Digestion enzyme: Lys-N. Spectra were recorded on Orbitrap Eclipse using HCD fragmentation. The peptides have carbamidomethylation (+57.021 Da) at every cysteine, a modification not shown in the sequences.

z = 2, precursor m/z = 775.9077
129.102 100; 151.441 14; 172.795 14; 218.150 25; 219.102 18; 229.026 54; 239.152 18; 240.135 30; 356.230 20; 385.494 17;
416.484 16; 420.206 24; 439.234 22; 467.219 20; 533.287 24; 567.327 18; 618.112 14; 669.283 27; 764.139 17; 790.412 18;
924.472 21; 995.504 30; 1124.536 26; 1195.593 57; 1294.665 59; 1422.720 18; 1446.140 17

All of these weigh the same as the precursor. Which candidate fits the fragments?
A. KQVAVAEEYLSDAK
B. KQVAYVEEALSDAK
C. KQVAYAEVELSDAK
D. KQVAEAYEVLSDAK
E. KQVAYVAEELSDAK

Pick D, KQVAEAYEVLSDAK.

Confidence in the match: almost certain, 99%
Labelled peaks: 129.102 y1-H2O | 218.150 y2 | 239.152 b2-H2O | 240.135 b2-NH3 | 356.230 b3 | 420.206 y4 | 533.287 y5 | 790.412 b7 | 924.472 y8 | 995.504 y9 | 1124.536 y10 | 1195.593 y11 | 1294.665 y12 | 1422.720 y13